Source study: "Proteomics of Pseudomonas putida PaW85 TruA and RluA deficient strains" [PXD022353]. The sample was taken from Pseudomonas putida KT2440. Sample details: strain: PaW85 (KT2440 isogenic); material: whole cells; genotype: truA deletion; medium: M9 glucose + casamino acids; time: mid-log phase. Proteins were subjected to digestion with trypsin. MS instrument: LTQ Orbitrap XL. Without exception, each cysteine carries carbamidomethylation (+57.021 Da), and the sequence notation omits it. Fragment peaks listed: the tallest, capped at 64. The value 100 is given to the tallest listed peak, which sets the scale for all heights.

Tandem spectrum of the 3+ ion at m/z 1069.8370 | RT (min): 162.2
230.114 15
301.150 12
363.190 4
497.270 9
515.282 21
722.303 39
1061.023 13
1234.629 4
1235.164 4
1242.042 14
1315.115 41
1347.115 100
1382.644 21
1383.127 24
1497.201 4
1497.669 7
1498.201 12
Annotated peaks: 363.190 [y3] | 722.303 [y6] | 1242.042 [y21^2] | 1347.115 [y23^2] | 1382.644 [y24^2] | 1497.201 [y26^2] | 515.282 [b5] | 1315.115 [y23-CH4SO^2] | 497.270 [b5-H2O] | 230.114 [int(TQ)] | 301.150 [int(TQA)]
First choice: TITQAPIWCSSDLRDGNQSLIEPM[+15.9949]DSEK
Estimated confidence: weak, 60%
Other candidates: anything else, weak, 40%
Observed mass: 3206.489 Da